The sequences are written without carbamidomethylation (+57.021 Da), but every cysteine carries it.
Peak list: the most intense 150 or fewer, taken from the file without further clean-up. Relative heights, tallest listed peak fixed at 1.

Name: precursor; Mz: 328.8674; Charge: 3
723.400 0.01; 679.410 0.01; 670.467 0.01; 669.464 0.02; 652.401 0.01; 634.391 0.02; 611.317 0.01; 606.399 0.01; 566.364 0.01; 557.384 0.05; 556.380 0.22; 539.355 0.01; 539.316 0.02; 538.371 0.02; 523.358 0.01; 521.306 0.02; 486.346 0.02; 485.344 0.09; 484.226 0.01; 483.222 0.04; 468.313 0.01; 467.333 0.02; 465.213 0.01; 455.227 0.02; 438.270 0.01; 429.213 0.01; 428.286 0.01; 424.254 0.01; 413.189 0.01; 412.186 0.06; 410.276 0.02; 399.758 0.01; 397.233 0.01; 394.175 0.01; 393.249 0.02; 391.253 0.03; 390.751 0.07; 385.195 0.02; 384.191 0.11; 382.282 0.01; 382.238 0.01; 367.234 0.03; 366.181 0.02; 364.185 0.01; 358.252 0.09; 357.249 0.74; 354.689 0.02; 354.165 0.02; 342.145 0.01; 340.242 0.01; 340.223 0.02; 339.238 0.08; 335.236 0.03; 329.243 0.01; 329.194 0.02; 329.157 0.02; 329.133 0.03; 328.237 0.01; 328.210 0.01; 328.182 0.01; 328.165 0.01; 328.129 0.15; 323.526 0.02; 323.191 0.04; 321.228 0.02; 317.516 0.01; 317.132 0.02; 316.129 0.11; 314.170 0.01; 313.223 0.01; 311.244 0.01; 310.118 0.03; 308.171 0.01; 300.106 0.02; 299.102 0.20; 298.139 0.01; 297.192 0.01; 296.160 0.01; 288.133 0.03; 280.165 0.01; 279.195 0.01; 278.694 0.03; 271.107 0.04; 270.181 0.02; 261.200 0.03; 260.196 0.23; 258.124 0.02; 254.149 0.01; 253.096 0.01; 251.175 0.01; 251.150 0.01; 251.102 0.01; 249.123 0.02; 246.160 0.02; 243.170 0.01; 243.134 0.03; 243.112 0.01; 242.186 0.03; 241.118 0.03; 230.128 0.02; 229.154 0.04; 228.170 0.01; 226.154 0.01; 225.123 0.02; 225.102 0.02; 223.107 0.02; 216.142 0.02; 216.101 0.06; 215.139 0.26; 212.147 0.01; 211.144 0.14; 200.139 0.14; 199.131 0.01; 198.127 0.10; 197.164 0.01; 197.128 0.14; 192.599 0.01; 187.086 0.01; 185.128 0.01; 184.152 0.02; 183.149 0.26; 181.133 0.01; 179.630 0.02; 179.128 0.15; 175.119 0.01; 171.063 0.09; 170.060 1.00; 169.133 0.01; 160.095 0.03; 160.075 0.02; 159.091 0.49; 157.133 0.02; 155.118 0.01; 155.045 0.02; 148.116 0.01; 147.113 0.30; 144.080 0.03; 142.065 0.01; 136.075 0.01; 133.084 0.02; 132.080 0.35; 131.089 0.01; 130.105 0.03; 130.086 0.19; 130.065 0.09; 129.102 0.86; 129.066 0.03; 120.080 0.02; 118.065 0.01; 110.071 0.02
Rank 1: WEIAKPLK - high
Calculated monoisotopic mass: 983.5804 Da | Precursor error: -0.0 ppm | Bond coverage: 7 of 7 | Protein: SLP adapter and CSK-interacting membrane protein (SCIMP, Q6UWF3) | Position in protein: 52-59
What each peak is: 129.102 is y1-H2O | 357.249 is y3 | 159.091 is W immonium | 147.113 is y1 | 260.196 is y2 | 556.380 is y5 | 130.086 is y1-NH3 | 179.128 is y3 2+ | 316.129 is b2 | 358.252 is y3 iso1 | 485.344 is y4 | 339.238 is y3-H2O | 390.751 is y7-H2O 2+ | 557.384 is y5 iso1 | 323.191 is precursor-NH3 3+ | 288.133 is a2 | 242.186 is y2-H2O | 130.105 is y1-H2O iso1 | 160.095 is W immonium iso1 | 335.236 is y6 2+ | 278.694 is y5 2+ | 391.253 is y7-H2O 2+ iso1 | 261.200 is y2 iso1 | 467.333 is y4-H2O | 323.526 is precursor-NH3 3+ iso1 | 486.346 is y4 iso1 | 270.181 is y5-NH3 2+ | 669.464 is y6 | 340.223 is y3-NH3 | 410.276 is internal IAKP | 354.689 is b6-NH3 2+ | 179.630 is y3 2+ iso1 | 317.132 is b2 iso1 | 340.242 is y3-H2O iso1 | 429.213 is b3 | 399.758 is y7 2+ | 296.160 is internal EIA-H2O | 468.313 is y4-NH3 | 148.116 is y1 iso1 | 539.355 is y5-NH3 | 243.170 is y2-NH3 | 611.317 is b5-NH3 | 131.089 is y1-NH3 iso1 | 314.170 is internal EIA | 670.467 is y6 iso1 | 297.192 is internal AKP | 279.195 is y5 2+ iso1 | 313.223 is internal IAK

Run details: organism=Homo sapiens. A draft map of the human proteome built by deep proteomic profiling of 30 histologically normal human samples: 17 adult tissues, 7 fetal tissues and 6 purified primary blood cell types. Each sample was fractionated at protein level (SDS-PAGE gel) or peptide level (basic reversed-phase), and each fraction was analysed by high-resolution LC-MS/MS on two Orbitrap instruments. The sample: clinical group: histologically normal; time: adult; material: B cells; extract: basic reversed-phase peptide fractionation; method: basic reversed-phase fractionation, LTQ Orbitrap Elite; fraction: 14. Digested with trypsin. Fragmentation used: HCD.